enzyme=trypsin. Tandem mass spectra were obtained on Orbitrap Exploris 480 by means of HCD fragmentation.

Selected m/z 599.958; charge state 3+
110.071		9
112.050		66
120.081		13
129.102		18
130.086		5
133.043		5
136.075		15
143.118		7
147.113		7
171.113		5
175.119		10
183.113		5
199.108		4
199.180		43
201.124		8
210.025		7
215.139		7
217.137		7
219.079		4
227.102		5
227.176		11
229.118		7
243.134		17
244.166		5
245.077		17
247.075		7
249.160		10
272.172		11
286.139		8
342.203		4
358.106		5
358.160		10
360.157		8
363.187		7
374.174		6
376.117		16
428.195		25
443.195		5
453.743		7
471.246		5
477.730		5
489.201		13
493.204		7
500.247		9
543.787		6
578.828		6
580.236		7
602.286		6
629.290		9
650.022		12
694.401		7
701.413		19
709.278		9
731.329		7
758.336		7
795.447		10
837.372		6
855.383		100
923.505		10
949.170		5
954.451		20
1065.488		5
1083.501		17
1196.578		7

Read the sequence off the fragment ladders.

The uncharged mass of the precursor at m/z 599.958 (3+) is 1796.852 Da.

y-ion ladder, read starting at the C-terminus, from H2O plus a proton (19.018):
y1 147.113: +128.095 = K
y3 363.187: +216.074 = a gap consistent with D + T, or E + S
y4 500.247: +137.060 = H
y5 629.290: +129.043 = E
y6 758.336: +129.046 = E
y7 855.383: +97.047 = P
y8 954.451: +99.068 = V
y9 1083.501: +129.050 = E
y10 1196.578: +113.077 = L/I
From the final y ion to the full peptide (MH+): 601.28 = residues left unassigned

b-ion series, N-terminus onward, starting at 1.007 (a proton):
b2 227.176: +226.169 = a gap consistent with L/I + L/I
b4 471.246: +244.070 = a gap consistent with D + E, or M(+15.99) + P
b5 602.286: +131.040 = M

The steps fix [gap 226.169][gap 244.070]MLEVPEEH[gap 216.074]K, where a mass stands for residues that they leave open. Read L as L or I.

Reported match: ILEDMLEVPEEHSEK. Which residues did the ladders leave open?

- IL: calculated 226.168, observed 226.169
- ED: calculated 244.070, observed 244.070
- SE: calculated 216.075, observed 216.074
Total: 1796.850 Da calculated, 1796.852 Da from the precursor.

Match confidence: 99%
Labelled peaks: 110.071 Imm-H, 129.102 y1-H2O+, 130.086 y1-NH3+, 147.113 y1+, 199.108 internal PE-CO, 199.180 a2+, 201.124 internal EV-CO, 215.139 internal LE-CO, 219.079 internal DM-CO, 227.102 internal PE, 227.176 b2+, 229.118 internal EV, 243.134 internal LE, 245.077 internal ED, 247.075 internal DM, 342.203 internal LEV, 358.106 internal EDM-H2O, 358.160 internal LED, 360.157 internal DML, 363.187 y3+, 374.174 internal MLE, 376.117 internal EDM, 428.195 y7++, 471.246 b4+, 477.730 y8++, 489.201 internal LEDM, 493.204 internal PEEH, 500.247 y4+, 580.236 internal PEEHS, 602.286 b5+, 629.290 y5+, 709.278 internal PEEHSE, 758.336 y6+, 837.372 y7-H2O+, 855.383 y7+, 954.451 y8+, 1065.488 y9-H2O+, 1083.501 y9+, 1196.578 y10+